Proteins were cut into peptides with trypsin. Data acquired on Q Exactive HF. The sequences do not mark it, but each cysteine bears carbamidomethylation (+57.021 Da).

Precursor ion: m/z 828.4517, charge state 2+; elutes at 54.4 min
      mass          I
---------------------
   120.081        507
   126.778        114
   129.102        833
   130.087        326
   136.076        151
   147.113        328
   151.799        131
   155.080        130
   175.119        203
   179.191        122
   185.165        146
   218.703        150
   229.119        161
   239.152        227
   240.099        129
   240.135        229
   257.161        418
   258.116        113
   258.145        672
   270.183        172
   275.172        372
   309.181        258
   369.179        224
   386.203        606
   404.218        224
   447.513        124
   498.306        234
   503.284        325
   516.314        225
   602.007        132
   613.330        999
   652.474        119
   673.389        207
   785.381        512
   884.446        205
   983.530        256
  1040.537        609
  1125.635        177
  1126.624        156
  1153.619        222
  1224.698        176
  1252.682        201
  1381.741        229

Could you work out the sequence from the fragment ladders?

The precursor sits at m/z 828.4517 with charge 2+, so the neutral mass is 1654.889 Da.

With water plus a proton (19.018) as the starting point, the y ladder from the C-terminus reads:
y1 147.113: +128.095 = K
y2 275.172: +128.059 = Q
y3 404.218: +129.046 = E
y4 503.284: +99.066 = V
y6 673.389: +170.105 = a gap, perhaps A + V, or G + L/I
Final y -> MH+: 982.51 = an open gap

Reading from the N-terminal end, the b series starts at a proton (1.007):
b(n) 498.306: +497.299 = an open gap
b(n) 613.330: +115.024 = possibly D
b(n) 785.381: +172.051 = a gap, perhaps D + G
b(n) 884.446: +99.065 = V
b(n) 983.530: +99.084 = V
b(n) 1040.537: +57.007 = G
b(n) 1153.619: +113.082 = L/I
b(n) 1252.682: +99.063 = V
b(n) 1381.741: +129.059 = E
MH+ minus water minus the last b ion: 256.14 = a gap, perhaps K + Q

From these steps alone: <497.299><115.024><172.051>VVGLVEQK. Read L as L or I.

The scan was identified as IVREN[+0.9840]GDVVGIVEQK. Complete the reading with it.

IVRE accounts for the 497.299 gap (calc. 497.296).
N[+0.9840] accounts for the 115.024 gap (calc. 115.027).
GD accounts for the 172.051 gap (calc. 172.048).
Its calculated mass is 1654.889 Da, and the precursor gives 1654.889.

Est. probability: 0.98
Assigned peaks:
y1	147.113
y2	275.172
y3	404.218
y4	503.284
y6	673.389
b4	498.306
b5	613.330
b7	785.381
b8	884.446
b9	983.530
b10	1040.537
b11	1153.619
b12	1252.682
b13	1381.741
y1-H2O	129.102
y1-NH3	130.087
y2-H2O	257.161
y2-NH3	258.145
y3-H2O	386.203
a2	185.165
a11	1125.635
a12	1224.698
internal-VE	229.119
internal-VGI	270.183